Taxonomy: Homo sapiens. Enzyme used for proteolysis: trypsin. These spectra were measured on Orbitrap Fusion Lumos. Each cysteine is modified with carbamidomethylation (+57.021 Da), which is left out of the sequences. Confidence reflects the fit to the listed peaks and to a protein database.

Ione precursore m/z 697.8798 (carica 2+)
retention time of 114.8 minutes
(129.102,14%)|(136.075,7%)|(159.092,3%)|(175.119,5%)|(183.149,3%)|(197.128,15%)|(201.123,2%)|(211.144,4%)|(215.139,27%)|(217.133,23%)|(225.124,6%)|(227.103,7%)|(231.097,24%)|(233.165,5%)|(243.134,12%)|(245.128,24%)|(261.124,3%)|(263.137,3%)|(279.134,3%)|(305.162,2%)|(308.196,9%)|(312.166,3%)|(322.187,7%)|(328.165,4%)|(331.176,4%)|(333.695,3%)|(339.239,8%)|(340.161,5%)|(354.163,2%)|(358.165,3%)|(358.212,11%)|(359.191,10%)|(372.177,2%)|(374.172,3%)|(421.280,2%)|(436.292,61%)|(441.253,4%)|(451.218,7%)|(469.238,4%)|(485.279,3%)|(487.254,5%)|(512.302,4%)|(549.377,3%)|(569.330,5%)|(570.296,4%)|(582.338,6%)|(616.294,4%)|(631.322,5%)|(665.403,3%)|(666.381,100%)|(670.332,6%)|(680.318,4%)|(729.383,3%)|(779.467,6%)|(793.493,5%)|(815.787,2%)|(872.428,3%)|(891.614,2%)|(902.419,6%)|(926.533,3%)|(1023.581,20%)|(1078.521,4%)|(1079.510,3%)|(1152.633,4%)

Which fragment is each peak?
{"y2 +PD": 231.097, "y3 +K": 359.191, "y5 +PL": 569.330, "y6 +P": 666.381, "y6^2": 333.695, "y7 +L": 779.467, "y8 +F": 926.533, "y9 +P": 1023.581, "y9^2": 512.302, "y10 +E": 1152.633, "b2 +EI": 243.134, "b3 +E": 372.177, "b5 +PF": 616.294, "b6 +L": 729.383, "b2-18": 225.124, "b3-18": 354.163, "b4-18": 451.218, "a2": 215.139, "internal LP-28": 183.149, "internal LP": 211.144, "internal PF-28": 217.133, "internal EP": 227.103, "internal PF": 245.128, "internal LPP": 308.196, "internal PLK": 339.239, "internal PFL": 358.212, "internal EPF": 374.172, "internal LPPL": 421.280, "internal PPLK": 436.292, "internal IEPF": 487.254, "internal PFLPPL": 665.403}

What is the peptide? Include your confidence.
EIEPFLPPLKPD, 99%

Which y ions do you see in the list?
y2, y3, y5, y6, y7, y8, y9 and y10.

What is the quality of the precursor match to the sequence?
That is an error of -3.1 ppm, since the calculated m/z is 697.8819.

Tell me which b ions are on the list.
b2, b3, b5 and b6.

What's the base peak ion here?
Assignment for m/z 666.381: y6, i.e. the last 6 residues (PPLKPD), charge 1+.